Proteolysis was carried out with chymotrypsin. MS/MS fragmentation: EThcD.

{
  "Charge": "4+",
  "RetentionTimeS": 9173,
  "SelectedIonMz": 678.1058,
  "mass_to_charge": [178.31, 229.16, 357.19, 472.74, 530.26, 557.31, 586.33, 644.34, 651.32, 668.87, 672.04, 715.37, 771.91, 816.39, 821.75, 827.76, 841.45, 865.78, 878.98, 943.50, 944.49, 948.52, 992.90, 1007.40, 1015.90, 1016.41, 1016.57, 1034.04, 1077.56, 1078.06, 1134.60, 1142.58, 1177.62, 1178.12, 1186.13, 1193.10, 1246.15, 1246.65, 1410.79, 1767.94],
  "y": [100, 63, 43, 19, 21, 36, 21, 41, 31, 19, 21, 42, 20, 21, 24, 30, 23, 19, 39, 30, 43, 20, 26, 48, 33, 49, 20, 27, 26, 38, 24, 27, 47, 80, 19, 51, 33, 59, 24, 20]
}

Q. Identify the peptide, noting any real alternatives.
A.
1) TTHSISDGKDLEKLLTEWPDTIPL: confident, 99%

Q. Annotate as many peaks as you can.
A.
* 1178.12 = z(21)++ iso1
* 229.16 = y(2)
* 1246.65 = z(22)++ iso1
* 1193.10 = c(21)++
* 1177.62 = z(21)++
* 357.19 = c(3)
* 944.49 = c(9)
* 715.37 = c(13)++
* 644.34 = c(6)
* 878.98 = c(16)++
* 1078.06 = z(19)++ iso1
* 557.31 = c(5)
* 1246.15 = z(22)++
* 651.32 = c(12)++
* 827.76 = b(22)+++
* 943.50 = c(17)++
* 1034.04 = z(18)++
* 1142.58 = c(20)++
* 1077.56 = z(19)++
* 1410.79 = z(12)+H
* 841.45 = y(7)
* 816.39 = c(8)
* 530.26 = c(10)++
* 1767.94 = z(15)+H
* 771.91 = c(14)++
* 472.74 = c(9)++
* 865.78 = c(23)+++